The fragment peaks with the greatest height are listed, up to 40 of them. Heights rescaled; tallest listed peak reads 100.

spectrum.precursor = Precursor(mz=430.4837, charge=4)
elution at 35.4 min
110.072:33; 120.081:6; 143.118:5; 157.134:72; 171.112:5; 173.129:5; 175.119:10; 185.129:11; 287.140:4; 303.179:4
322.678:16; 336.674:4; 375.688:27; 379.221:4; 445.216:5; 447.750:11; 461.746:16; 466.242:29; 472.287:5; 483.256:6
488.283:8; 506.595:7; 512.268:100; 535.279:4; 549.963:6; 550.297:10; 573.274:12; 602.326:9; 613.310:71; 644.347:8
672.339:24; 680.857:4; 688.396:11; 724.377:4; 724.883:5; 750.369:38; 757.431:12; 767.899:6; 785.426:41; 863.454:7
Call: AISSNRQVLHFYQR
Reliability: 99%
Alternatives: -
PTMs: none; Molecular formula: C76H119N25O21; Calculated monoisotopic mass: 1717.9012 Da; Precursor mass error: +2.6 ppm; Protein match: Fanconi anemia group M protein (FANCM, Q8IYD8); Residues: 611-624; Stretches of unproven order: S4-V8
Explained peaks: 110.07: H immonium, 120.08: F immonium, 157.13: a2, 175.12: y1, 185.13: b2, 303.18: y2, 375.69: y5 2+, 445.22: int(SSNR), 466.24: y3, 483.26: y11 3+, 512.27: y12 3+, 549.96: y13 3+, 550.30: y13 3+ M+1, 613.31: y4, 724.38: y11 2+, 724.88: y11 2+ M+1, 750.37: y5, 767.90: y12 2+, 863.45: y6

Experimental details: Sample species: Homo sapiens. Proteins were digested with trypsin. Which fragmentation method? HCD.